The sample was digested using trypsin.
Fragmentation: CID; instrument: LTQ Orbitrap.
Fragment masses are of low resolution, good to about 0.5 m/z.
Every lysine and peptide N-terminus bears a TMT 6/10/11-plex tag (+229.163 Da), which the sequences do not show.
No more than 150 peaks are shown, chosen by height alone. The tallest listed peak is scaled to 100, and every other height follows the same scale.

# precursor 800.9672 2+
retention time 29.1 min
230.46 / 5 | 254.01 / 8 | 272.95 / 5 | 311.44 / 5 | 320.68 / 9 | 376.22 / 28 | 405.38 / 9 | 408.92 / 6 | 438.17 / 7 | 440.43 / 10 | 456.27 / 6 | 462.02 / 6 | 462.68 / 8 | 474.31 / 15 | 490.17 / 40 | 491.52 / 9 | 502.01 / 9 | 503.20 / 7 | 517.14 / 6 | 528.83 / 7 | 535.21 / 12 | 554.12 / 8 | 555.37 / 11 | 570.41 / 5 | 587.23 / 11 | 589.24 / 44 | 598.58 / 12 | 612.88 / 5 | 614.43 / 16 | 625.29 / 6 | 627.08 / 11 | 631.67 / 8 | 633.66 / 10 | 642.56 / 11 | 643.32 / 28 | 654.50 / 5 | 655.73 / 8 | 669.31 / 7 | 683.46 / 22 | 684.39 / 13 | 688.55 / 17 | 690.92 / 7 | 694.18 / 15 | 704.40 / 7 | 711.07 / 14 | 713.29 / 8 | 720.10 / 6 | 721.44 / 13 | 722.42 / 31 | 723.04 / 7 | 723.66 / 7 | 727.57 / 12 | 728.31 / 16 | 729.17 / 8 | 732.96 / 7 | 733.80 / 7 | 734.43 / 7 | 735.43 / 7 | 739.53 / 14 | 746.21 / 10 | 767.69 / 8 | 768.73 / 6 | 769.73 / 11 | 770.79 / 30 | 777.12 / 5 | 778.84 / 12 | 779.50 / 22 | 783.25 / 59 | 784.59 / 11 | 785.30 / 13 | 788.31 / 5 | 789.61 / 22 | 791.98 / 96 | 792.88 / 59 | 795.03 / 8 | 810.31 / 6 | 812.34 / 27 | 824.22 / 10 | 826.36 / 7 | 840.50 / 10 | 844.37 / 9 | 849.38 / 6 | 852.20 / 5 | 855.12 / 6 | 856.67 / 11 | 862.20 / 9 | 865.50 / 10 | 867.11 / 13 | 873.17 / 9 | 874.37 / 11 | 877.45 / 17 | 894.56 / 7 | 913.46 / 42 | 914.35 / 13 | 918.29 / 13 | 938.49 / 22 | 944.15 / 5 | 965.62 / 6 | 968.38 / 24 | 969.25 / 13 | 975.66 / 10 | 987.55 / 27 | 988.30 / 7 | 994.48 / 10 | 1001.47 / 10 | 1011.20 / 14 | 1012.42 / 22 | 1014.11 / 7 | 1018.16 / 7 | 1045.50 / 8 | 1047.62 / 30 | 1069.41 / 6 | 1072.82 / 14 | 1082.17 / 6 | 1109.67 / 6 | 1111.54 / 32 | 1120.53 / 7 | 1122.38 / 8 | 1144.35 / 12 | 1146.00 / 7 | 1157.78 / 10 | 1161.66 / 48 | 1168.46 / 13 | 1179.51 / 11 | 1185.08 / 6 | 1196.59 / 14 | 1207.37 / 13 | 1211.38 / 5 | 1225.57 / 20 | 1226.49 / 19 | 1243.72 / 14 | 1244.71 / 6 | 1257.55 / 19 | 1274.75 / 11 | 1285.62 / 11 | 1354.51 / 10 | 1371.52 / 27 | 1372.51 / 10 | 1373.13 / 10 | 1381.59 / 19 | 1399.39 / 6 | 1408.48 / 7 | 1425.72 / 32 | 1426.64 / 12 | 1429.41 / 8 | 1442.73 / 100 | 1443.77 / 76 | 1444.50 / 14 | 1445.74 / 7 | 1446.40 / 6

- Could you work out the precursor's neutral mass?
  1599.920 Da, where the mass equals 2 times (m/z − 1.00728).

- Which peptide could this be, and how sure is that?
  PLNEETVVNK, very high

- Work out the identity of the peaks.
  y1 = 376.22; b2 = 440.43; y2 = 490.17; b3 = 554.12; y3 = 589.24; b4 = 683.46; b4 isotope = 684.39; y4 = 688.55; y5 = 789.61; precursor-H2O++ = 791.98; b5 = 812.34; b6 = 913.46; b6 isotope = 914.35; b7-H2O = 994.48; b7 = 1012.42; y7 = 1047.62; b8 = 1111.54; y8 = 1161.66; b9 = 1225.57; b9 isotope = 1226.49; y9 = 1274.75

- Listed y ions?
  y1, y2, y3, y4, y5, y7, y8 and y9.

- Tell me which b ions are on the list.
  b2, b3, b4, b5, b6, b7, b8 and b9.

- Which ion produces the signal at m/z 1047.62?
  m/z 1047.62, ion y7, the last 7 residues (EETVVNK), charge 1+.